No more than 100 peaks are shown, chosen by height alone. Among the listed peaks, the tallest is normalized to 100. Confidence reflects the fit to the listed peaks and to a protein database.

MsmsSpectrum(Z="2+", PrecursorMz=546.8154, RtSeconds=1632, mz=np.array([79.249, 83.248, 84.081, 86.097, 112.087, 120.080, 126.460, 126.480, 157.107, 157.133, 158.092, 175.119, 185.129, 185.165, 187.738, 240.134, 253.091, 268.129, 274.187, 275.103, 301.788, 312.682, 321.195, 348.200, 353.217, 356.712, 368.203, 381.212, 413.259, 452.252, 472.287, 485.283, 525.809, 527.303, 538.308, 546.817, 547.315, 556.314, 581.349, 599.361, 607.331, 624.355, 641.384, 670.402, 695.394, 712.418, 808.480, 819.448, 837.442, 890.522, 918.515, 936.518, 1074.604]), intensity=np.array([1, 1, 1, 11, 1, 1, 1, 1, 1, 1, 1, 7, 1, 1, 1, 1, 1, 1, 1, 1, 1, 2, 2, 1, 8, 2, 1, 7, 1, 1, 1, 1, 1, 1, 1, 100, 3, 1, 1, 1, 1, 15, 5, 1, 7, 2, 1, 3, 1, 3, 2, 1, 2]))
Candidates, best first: {"[-17.0265]-QGVIAPNRVR": 0.98}
Modified residues: cyclisation to pyroglutamate on the N-terminus; Monoisotopic mass: 1091.6200 Da; Precursor error: -3.4 ppm; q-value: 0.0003; Species: Sordaria macrospora; Observed mass: 1091.616 Da; Residues the ladder does not order: Q1-V3, P6-R8
Identified fragments: 546.82 precursor^2, 624.36 y5-NH3, 86.10 Imm-L/I, 353.22 a4, 695.39 y6-NH3, 175.12 y1, 381.21 b4, 641.38 y5, 547.32 precursor^2 13C, 890.52 a9, 819.45 b8, 712.42 y6, 321.20 y5^2, 918.52 b9, 312.68 y5-NH3^2, 356.71 y6^2, 452.25 b5, 413.26 y7^2, 240.13 a3, 274.19 y2, 348.20 y6-NH3^2, 808.48 y7-NH3, 268.13 b3, 527.30 y4-NH3, 538.31 precursor-NH3^2, 112.09 Imm-R-NH3, 368.20 internal PNR, 185.13 internal IA, 158.09 y1-NH3, 157.13 internal IA-CO, 157.11 y1-H2O

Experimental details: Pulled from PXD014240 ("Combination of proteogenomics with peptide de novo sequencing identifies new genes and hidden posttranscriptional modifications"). The sample was taken from Sordaria macrospora. Conditions of this sample: strain: R19027 (wild type); genotype: wild type; genome: PRJNA391581; material: mycelium; time: 7 days; medium: BMM liquid medium; method: trypsin digestion, pH 8. Proteins were proteolysed with trypsin.